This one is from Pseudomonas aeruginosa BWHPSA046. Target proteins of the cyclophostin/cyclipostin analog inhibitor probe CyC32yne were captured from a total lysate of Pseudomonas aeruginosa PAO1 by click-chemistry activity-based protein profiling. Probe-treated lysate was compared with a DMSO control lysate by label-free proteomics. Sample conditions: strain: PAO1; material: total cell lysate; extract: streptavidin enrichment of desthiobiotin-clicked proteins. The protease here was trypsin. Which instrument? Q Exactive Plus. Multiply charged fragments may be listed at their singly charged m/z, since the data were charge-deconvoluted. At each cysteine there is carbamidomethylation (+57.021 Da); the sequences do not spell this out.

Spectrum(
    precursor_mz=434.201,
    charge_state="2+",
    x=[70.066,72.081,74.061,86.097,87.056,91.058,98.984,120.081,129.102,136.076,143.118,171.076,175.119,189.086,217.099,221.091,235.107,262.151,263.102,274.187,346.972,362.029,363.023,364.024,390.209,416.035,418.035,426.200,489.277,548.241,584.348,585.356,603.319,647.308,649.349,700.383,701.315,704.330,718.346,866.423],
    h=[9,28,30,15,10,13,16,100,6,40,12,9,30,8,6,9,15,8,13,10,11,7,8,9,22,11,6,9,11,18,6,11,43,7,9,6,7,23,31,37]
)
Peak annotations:
V immonium	72.081
N immonium	87.056
Y immonium	136.076
y(1)	175.119
b(2)	221.091
y(5)	548.241
y(6)	647.308
y(7)	704.330
Top hit: YGVDNSGR
Reliability: good, 95%
Mods: none; Precursor neutral mass: 866.387 Da; Order not fixed by the main ion series: D4-G7